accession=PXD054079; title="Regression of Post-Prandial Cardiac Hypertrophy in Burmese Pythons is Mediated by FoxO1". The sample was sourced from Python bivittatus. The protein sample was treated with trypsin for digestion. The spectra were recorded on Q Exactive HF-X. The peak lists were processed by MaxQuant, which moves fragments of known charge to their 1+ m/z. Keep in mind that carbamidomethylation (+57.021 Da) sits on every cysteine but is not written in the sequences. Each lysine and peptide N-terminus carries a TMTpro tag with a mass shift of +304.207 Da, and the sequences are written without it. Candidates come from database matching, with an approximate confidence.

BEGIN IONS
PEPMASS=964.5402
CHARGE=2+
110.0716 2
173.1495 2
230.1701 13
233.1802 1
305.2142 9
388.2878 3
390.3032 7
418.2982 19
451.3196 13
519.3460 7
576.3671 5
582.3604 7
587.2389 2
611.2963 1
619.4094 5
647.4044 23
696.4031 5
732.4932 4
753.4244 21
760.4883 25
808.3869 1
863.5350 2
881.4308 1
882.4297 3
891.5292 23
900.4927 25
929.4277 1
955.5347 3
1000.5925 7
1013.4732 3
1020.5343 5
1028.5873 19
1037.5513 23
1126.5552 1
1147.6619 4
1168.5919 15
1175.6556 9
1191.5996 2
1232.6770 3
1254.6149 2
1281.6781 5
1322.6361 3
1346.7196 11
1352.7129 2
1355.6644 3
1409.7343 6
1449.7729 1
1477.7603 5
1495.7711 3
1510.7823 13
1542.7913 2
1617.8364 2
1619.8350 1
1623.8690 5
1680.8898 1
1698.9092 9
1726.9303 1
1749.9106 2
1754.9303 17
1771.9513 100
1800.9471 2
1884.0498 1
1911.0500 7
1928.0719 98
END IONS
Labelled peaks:
y1 +K	451.3196
y2 +M	582.3604
y3 +N	696.4031
y4 +G	753.4244
y5 +F	900.4927
y6 +H	1037.5513
y7 +M	1168.5919
y8 +I	1281.6781
y9 +A	1352.7129
y10 +G	1409.7343
y11 +T	1510.7823
b1 +L	418.2982
b2 +T	519.3460
b3 +G	576.3671
b4 +A	647.4044
b5 +I	760.4883
b6 +M	891.5292
b7 +H	1028.5873
b8 +F	1175.6556
b9 +G	1232.6770
b10 +N	1346.7196
b11 +M	1477.7603
y6-NH3	1020.5343
a1	390.3032
a4	619.4094
a5	732.4932
a6	863.5350
a7	1000.5925
a8	1147.6619
a11	1449.7729
p-H2O^2	955.5347
p	1928.0719
imm. H	110.0716
whole tag	305.2142
First choice: LTGAIMHFGNMK - secure, 99%
Mods: only the fixed ones
Share of listed intensity explained: 69%
Cleavages seen: 11 of 11
Taxon: Python bivittatus
Observed mass: 1927.066 Da
Residues whose order the peaks leave open: none